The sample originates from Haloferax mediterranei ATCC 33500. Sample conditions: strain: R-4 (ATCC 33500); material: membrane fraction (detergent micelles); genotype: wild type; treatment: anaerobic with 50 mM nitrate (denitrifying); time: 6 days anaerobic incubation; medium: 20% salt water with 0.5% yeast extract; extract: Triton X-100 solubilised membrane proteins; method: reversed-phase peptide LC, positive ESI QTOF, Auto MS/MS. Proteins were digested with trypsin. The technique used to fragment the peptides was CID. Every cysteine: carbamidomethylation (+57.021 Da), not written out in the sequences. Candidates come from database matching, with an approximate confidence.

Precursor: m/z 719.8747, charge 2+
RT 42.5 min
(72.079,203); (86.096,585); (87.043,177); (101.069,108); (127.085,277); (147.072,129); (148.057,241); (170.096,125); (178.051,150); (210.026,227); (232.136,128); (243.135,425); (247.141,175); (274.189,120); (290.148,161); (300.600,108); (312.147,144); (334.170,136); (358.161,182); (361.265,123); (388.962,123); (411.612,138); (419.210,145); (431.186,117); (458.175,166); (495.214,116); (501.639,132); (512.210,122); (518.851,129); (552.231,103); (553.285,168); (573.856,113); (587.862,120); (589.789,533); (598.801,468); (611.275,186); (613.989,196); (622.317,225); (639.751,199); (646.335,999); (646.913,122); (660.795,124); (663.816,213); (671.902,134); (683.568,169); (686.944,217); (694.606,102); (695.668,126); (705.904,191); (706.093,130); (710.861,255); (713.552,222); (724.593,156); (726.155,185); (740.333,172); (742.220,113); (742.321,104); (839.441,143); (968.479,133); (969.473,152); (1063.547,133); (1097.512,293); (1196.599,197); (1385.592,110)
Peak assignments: 72.08 immonium V, 86.10 immonium L/I, 243.14 b2, 358.16 y3-H2O, 589.79 b10++, 598.80 y10++, 646.34 b11++, 710.86 parent-H2O++, 839.44 y7, 968.48 y8, 1063.55 b9, 1097.51 y9, 1196.60 y10
Best match: LEVEEAHRVDIE, probability 90%
Molecular formula: C61H99N17O23; Mass error: +17.3 ppm; Intensity explained: 37%; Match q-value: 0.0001; Protein: Heat-shock protein Hsp20 (hsp20, I3R9S2); Organism: Haloferax mediterranei; Order not fixed by the main ion series: L1-E2, A6-V9